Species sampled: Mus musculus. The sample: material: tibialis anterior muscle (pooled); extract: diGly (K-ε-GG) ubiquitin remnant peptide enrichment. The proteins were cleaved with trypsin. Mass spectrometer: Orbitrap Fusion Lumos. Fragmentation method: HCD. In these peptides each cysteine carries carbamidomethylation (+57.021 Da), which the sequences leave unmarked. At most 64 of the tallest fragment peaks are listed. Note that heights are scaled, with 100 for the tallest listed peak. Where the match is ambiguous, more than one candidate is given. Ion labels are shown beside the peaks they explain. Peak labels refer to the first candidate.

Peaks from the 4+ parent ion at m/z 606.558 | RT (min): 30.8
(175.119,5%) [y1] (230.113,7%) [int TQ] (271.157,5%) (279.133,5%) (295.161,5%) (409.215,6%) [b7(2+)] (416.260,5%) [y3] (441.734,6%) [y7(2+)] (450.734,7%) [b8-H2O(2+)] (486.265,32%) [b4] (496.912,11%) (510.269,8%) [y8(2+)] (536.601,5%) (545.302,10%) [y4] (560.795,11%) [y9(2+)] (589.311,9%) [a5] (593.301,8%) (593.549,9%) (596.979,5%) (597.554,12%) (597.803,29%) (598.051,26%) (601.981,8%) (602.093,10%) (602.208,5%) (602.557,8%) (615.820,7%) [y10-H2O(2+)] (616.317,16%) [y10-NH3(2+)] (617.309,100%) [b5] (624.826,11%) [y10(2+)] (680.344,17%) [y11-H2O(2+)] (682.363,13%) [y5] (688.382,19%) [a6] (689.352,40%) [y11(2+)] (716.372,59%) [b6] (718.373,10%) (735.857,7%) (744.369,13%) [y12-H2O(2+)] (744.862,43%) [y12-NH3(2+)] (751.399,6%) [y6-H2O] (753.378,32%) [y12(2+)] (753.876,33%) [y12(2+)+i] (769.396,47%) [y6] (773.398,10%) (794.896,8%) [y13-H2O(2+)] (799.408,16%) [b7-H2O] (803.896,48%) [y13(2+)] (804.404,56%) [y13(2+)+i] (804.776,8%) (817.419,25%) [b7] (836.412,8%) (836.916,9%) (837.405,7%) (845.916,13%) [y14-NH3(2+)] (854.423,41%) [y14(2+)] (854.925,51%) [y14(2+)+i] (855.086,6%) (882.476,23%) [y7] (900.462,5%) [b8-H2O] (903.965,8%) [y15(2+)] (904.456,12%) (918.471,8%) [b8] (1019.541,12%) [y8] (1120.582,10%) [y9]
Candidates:
* TREVMVTTQEQTHISHEQIR	secure
Elemental formula: C100H167N33O35S; Intensity explained: 79%; Cleavages seen: 15 of 19; Organism: Mus musculus; Measured neutral mass: 2422.203 Da; Residues whose order the peaks leave open: T1-V4, Q18-I19